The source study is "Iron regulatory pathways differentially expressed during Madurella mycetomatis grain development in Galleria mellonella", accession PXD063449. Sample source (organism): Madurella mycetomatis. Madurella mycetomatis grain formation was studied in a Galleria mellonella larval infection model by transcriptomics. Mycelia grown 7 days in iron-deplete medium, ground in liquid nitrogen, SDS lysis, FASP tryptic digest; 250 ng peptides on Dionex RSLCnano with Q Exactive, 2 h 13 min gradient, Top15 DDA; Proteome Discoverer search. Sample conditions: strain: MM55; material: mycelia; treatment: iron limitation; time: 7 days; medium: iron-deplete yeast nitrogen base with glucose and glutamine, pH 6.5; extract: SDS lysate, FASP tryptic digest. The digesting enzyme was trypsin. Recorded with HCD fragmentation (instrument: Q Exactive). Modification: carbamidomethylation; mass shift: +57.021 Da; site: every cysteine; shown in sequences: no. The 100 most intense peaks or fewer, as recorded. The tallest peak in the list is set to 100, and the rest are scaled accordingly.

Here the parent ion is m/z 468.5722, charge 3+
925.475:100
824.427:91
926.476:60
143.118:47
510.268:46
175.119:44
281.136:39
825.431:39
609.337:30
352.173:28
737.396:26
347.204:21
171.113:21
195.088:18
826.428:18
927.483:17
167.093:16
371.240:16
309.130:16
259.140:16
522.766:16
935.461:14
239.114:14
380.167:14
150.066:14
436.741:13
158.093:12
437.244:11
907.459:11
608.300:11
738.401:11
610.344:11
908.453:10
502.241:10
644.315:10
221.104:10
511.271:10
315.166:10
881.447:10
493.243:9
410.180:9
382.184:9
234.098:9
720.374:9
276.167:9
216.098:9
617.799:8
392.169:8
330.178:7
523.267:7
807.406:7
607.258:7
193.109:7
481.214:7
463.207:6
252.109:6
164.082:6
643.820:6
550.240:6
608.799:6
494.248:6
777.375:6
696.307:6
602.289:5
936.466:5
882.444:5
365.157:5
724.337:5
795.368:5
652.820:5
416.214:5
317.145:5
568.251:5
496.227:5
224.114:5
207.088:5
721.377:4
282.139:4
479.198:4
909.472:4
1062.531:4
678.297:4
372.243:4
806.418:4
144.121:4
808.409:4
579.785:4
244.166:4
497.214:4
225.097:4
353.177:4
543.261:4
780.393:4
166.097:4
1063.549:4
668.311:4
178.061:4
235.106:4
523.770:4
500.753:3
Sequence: VAGGGHTSQVYATR
Certainty: secure, 99%
Other candidates: n/a
Precursor error: -0.4 ppm | Matched intensity: 69% | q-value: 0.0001 | From protein: 40S ribosomal protein S16 (MMYC01_202604, A0A175WA88) | Location: 68-81 | Protein's organism: Madurella mycetomatis | Precursor neutral mass: 1402.695 Da
What each peak is: 143.118 a2, 144.121 a2 isotope, 158.093 y1-NH3, 167.093 int. GH-CO, 171.113 b2, 175.119 y1, 195.088 int. GH, 216.098 int. SQ, 221.104 int. HT-H2O, 235.106 int. YA, 239.114 int. HT, 252.109 int. GGH, 259.140 y2-NH3, 276.167 y2, 309.130 int. GGGH, 315.166 int. SQV, 317.145 int. TSQ, 330.178 y3-NH3, 347.204 y3, 416.214 int. TSQV, 493.243 y4-NH3, 494.248 y4-NH3 isotope, 510.268 y4, 511.271 y4 isotope, 522.766 y9-H2O++, 523.267 y9-H2O++ isotope, 523.770 y9-H2O++ 2nd isotope, 579.785 y11-H2O++, 608.300 y12-H2O++, 608.799 y12-H2O++ isotope, 609.337 y5, 610.344 y5 isotope, 643.820 y13-H2O++, 652.820 y13++, 720.374 y6-NH3, 721.377 y6-NH3 isotope, 737.396 y6, 738.401 y6 isotope, 795.368 b9, 806.418 y7-H2O, 807.406 y7-NH3, 808.409 y7-NH3 isotope, 824.427 y7, 825.431 y7 isotope, 826.428 y7 2nd isotope, 907.459 y8-H2O, 925.475 y8, 926.476 y8 isotope, 927.483 y8 2nd isotope, 1062.531 y9